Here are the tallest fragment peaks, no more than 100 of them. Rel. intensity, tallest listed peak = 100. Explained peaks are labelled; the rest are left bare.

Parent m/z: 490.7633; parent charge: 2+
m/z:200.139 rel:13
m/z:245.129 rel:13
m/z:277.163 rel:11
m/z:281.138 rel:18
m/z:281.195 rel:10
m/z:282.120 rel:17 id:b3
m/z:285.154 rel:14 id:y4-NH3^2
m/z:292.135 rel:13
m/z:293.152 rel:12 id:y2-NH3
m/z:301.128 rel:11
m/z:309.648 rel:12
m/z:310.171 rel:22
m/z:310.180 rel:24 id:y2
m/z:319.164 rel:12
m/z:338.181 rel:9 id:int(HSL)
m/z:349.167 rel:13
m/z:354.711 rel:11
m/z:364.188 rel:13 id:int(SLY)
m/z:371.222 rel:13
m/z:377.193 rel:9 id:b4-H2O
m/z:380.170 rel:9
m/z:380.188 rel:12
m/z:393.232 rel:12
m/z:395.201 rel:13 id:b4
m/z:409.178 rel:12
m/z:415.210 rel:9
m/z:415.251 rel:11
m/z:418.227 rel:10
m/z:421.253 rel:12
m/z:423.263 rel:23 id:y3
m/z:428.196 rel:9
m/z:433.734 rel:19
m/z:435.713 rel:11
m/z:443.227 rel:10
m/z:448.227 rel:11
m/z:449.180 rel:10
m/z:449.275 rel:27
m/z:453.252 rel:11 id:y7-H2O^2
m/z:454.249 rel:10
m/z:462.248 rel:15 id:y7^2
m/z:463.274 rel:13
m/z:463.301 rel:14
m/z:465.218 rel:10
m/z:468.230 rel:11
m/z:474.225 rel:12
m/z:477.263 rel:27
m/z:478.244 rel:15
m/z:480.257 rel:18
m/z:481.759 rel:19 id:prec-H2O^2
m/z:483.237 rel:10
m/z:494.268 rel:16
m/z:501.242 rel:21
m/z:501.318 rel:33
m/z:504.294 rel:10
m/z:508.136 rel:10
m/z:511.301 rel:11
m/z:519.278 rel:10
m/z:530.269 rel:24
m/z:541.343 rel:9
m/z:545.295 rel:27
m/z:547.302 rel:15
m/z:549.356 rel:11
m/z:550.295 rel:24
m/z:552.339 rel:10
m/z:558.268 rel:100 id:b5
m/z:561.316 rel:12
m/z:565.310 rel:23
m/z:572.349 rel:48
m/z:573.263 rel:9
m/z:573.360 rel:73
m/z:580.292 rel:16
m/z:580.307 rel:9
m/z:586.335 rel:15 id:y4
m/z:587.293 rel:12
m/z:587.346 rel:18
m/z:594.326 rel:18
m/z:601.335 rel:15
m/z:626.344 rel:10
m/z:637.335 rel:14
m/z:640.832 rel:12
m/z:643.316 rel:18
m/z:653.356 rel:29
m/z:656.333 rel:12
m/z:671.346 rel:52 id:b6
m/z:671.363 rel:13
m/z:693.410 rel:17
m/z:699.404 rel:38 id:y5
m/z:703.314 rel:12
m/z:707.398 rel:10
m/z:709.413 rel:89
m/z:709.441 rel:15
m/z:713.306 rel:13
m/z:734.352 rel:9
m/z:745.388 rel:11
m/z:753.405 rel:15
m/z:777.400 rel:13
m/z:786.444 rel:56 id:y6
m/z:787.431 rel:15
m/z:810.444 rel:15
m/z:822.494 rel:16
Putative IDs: {"GHSLYLYK": "99%"}
Monoisotopic mass: 979.5127 Da
Error: -0.7 ppm
Bonds covered: 6 of 7
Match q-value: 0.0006
Protein: Rho GTPase-activating protein 21 (Arhgap21, Q6DFV3)
Location: 961-968

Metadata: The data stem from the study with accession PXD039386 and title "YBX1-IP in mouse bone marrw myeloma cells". The sample was obtained from Mus musculus. The sample: material: bone marrow myeloma cells; treatment: immunoprecipitation with anti-YBX1 antibody; extract: YBX1 immunoprecipitate, in-gel trypsin digest. Digestion: trypsin. Instrument = Q Exactive HF; fragmentation = CID.